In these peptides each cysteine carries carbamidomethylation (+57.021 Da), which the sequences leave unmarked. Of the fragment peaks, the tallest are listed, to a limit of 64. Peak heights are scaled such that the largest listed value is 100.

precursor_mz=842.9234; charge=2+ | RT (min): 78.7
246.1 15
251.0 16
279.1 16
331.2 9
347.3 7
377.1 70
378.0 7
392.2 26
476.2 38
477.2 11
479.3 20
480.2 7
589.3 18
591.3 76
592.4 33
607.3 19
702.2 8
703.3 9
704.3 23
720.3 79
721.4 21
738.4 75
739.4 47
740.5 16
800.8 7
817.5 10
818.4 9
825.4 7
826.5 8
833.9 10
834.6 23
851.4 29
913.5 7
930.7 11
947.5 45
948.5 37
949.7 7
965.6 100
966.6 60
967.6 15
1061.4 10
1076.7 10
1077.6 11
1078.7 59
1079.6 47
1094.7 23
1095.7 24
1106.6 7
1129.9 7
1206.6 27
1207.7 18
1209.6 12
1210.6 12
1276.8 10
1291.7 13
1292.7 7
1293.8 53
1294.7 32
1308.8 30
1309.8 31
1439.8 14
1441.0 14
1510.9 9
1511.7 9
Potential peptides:
1) DYLSQLNLFDVMAR (prob. 99%)
Modified residues: none; Calculated monoisotopic mass: 1683.8290 Da; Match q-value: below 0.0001; Source protein: Sortase family protein (L860_00855, A0A9X5LUD3); Residues the ladder does not order: D1-Y2
Annotation:
246.1 15 [y2]
251.0 16 [a2]
279.1 16 [b2]
331.2 9 [?]
347.3 7 [?]
377.1 70 [y3]
378.0 7 [y3 iso1]
392.2 26 [b3]
476.2 38 [y4]
477.2 11 [y4 iso1]
479.3 20 [b4]
480.2 7 [b4 iso1]
589.3 18 [b5-H2O]
591.3 76 [y5]
592.4 33 [y5 iso1]
607.3 19 [b5]
702.2 8 [b6-H2O]
703.3 9 [b6-NH3]
704.3 23 [?]
720.3 79 [b6]
721.4 21 [b6 iso1]
738.4 75 [y6]
739.4 47 [y6 iso1]
740.5 16 [?]
800.8 7 [?]
817.5 10 [b7-NH3]
818.4 9 [?]
825.4 7 [?]
826.5 8 [?]
833.9 10 [precursor-H2O 2+]
834.6 23 [?]
851.4 29 [y7]
913.5 7 [?]
930.7 11 [?]
947.5 45 [b8]
948.5 37 [?]
949.7 7 [?]
965.6 100 [y8]
966.6 60 [y8 iso1]
967.6 15 [?]
1061.4 10 [?]
1076.7 10 [b9-H2O]
1077.6 11 [b9-NH3]
1078.7 59 [y9]
1079.6 47 [y9 iso1]
1094.7 23 [b9]
1095.7 24 [?]
1106.6 7 [?]
1129.9 7 [?]
1206.6 27 [y10]
1207.7 18 [y10 iso1]
1209.6 12 [b10]
1210.6 12 [?]
1276.8 10 [?]
1291.7 13 [b11-NH3]
1292.7 7 [b11-NH3 iso1]
1293.8 53 [y11]
1294.7 32 [y11 iso1]
1308.8 30 [b11]
1309.8 31 [?]
1439.8 14 [b12]
1441.0 14 [b12 iso1]
1510.9 9 [b13]
1511.7 9 [b13 iso1]

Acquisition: The material is from Cutibacterium granulosum DSM 20700. Digested with trypsin. Which instrument and fragmentation? Orbitrap Fusion Lumos and CID. Fragment m/z values are accurate only to about 0.5.